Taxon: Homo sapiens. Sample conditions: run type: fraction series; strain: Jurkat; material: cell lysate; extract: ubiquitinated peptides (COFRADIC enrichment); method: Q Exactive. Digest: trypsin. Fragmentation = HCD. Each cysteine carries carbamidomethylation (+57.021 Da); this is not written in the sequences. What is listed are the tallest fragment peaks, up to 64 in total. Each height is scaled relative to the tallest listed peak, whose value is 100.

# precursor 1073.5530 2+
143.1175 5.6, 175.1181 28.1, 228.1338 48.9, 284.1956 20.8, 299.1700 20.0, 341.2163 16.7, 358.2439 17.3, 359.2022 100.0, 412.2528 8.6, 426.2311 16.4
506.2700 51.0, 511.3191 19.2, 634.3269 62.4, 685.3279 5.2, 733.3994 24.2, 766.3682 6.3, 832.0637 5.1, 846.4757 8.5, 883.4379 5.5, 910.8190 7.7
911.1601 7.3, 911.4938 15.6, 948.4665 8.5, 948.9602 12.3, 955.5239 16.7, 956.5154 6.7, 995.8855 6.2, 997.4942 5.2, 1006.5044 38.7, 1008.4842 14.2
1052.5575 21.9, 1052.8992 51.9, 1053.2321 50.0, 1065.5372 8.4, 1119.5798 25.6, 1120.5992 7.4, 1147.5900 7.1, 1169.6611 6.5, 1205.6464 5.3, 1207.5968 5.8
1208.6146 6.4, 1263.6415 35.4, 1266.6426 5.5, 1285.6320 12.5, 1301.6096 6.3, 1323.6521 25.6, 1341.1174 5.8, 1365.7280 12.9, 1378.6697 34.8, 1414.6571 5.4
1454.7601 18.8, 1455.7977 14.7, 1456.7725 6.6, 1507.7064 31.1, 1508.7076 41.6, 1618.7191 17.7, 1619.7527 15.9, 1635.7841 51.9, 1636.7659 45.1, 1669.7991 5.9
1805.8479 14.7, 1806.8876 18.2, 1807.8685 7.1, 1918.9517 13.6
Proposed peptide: VQLK(+42.01)QEDGSLCLVQFPSR [0.99]
Molecular formula: C93H152N26O30S | Calculated mass: 2145.0888 Da | Matched intensity: 58% | Bond coverage: 14 of 17 | Source protein: Signal recognition particle 19 kDa protein (SRP19, P09132) | Organism: Homo sapiens | Order not fixed by the main ion series: V1-Q2, G8-S9, P16-S17
Peak assignments: Imm-K(ac) at 143.1175 | y(1) at 175.1181 | b(2) at 228.1338 | internal LK(+42.01) at 284.1956 | internal K(+42.01)Q at 299.1700 | b(3) at 341.2163 | y(3) at 359.2022 | internal QLK(+42.01) at 412.2528 | y(4) at 506.2700 | b(4) at 511.3191 | y(5) at 634.3269 | y(6) at 733.3994 | y(7) at 846.4757 | b(7) at 883.4379 | y(8) at 1006.5044 | y(9) at 1119.5798 | y(11) at 1263.6415 | y(12) at 1378.6697 | y(13) at 1507.7064 | y(13) isotope at 1508.7076 | y(14)-NH3 at 1618.7191 | y(14) at 1635.7841 | y(15) at 1805.8479 | y(16) at 1918.9517